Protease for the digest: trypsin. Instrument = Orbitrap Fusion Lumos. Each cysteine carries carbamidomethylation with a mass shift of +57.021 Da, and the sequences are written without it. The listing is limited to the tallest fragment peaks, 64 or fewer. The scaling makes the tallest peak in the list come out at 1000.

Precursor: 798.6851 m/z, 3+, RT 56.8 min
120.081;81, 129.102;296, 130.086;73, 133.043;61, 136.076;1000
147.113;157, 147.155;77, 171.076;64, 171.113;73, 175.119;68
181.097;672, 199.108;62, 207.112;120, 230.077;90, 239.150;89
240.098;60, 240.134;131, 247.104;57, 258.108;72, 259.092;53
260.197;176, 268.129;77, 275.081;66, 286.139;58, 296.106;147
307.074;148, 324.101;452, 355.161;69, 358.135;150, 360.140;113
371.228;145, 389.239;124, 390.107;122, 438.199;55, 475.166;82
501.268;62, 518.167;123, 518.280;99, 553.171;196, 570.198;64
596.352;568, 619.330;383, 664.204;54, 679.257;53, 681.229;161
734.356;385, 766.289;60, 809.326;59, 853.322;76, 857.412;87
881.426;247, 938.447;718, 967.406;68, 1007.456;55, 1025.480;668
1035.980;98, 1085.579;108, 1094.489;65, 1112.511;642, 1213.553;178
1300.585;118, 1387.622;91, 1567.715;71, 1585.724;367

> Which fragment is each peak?
imm. Y at 136.076, y8 at 938.447, int PT-H2O at 181.097, y9 at 1025.480, y10 at 1112.511, b2 at 324.101, y6 at 734.356, y5 at 619.330, y15 at 1585.724, y1-H2O at 129.102, y7 at 881.426, b4 at 553.171, y11 at 1213.553, y2 at 260.197, b5 at 681.229, y1 at 147.113, int NDQ at 358.135, a2 at 296.106, y3-H2O at 371.228, y3 at 389.239, int CNDQ at 518.167, int CND at 390.107, y12 at 1300.585, int TEE at 360.140, y4 at 518.280, y19 2+ at 1035.980, y13 at 1387.622, int ND at 230.077, y16 2+ at 857.412, int DTEE at 475.166, imm. F at 120.081, int PTS-H2O at 268.129, y1-NH3 at 130.086, int PT-CO at 171.113, y15-H2O at 1567.715, int CN at 275.081, int PT at 199.108, imm. C(cam) at 133.043, b6 at 809.326, int PTS at 286.139, b5-NH3 at 664.204, int EE at 259.092

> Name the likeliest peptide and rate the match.
YCNDQKPTSSTSSGFDTEEIK [0.99]

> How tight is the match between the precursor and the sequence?
The error is +0.2 ppm relative to the theoretical m/z of 798.6849.

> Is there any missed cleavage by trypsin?
There are none.

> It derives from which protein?
GID complex subunit 9 (FYV10, P40492), residues 277 to 297.